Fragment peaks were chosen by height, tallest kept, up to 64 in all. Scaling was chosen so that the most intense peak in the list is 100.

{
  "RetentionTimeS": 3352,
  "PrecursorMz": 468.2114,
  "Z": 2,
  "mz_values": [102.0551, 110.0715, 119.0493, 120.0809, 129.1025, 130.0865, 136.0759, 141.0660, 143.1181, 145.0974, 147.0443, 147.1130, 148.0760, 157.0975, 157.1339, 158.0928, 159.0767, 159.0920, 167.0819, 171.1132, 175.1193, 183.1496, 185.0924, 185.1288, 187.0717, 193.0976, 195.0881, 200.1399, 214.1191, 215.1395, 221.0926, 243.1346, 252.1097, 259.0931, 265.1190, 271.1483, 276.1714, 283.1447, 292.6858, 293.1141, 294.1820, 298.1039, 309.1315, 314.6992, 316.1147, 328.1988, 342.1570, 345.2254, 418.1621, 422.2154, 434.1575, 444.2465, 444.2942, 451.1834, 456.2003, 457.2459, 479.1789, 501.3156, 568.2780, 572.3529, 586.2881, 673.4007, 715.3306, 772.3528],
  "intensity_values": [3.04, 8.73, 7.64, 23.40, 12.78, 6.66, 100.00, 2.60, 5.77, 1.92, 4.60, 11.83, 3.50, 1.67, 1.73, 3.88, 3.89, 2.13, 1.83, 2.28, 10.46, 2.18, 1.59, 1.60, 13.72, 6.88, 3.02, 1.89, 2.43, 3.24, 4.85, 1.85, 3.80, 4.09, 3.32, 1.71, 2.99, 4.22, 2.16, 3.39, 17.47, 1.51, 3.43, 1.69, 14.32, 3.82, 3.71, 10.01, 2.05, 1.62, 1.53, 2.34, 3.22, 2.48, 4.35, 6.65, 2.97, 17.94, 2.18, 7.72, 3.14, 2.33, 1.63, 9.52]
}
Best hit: YGEEYFK
Assignment confidence: 99%
Lower-ranked matches: none in contention
Precursor mass error: +1.1 ppm | Intensity explained: 63% | Bond coverage: 6 of 6 | From protein: ABC transporter, solute-binding protein (HMPREF0397_0121, D5RA86) | Stretches of unproven order: none
Fragment ions:
| m/z | ion |
|---|---|
| 147.1130 | y1 |
| 294.1820 | y2 |
| 457.2459 | y3 |
| 586.2881 | y4 |
| 715.3306 | y5 |
| 772.3528 | y6 |
| 221.0926 | b2 |
| 479.1789 | b4 |
| 129.1025 | y1-H2O |
| 130.0865 | y1-NH3 |
| 276.1714 | y2-H2O |
| 568.2780 | y4-H2O |
| 193.0976 | a2 |
| 451.1834 | a4 |
| 159.0767 | GE-CO internal |
| 187.0717 | GE internal |
| 259.0931 | EE internal |
| 265.1190 | EY-CO internal |
| 293.1141 | EY internal |
| 298.1039 | GEE-H2O internal |
| 316.1147 | GEE internal |
| 102.0551 | immonium E |
| 120.0809 | immonium F |
| 136.0759 | immonium Y |

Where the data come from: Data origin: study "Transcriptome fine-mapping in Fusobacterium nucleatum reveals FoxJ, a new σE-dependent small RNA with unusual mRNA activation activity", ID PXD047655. Material from Fusobacterium nucleatum subsp. nucleatum ATCC 23726 was analysed. The proteins were cleaved with trypsin. Spectra were acquired by HCD fragmentation; the instrument was Orbitrap Fusion.